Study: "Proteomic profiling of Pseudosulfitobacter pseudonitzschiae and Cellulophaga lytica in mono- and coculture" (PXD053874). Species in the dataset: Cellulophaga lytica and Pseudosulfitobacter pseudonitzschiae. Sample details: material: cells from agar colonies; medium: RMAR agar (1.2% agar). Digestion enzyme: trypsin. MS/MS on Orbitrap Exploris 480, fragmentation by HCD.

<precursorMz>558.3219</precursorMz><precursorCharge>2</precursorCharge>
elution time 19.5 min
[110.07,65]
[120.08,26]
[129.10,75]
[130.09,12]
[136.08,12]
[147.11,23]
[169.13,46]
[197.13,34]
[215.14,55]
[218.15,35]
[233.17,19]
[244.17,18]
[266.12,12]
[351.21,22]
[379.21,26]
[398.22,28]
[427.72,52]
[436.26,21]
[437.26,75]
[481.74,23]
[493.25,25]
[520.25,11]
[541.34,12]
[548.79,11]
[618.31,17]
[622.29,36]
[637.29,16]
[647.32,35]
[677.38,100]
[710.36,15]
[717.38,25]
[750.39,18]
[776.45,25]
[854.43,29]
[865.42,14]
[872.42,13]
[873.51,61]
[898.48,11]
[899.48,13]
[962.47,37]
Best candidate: EIPVSAVATTK
Certainty: highly likely, 90%
Formula: C49H86N12O17 | Bond coverage: 4 of 10 | Observed mass: 1114.629 Da
Peak annotations:
129.10	y1-H2O
130.09	y1-NH3
147.11	y1
215.14	a2
437.26	y9++
677.38	y7
776.45	y8
873.51	y9
Likely co-fragmented peptide: IGAHPSFPDKENFGR [z=3] - b4 379.21, y4 493.25, y5 622.29, b7 710.36, y6 750.39, y7 865.42, y8 962.47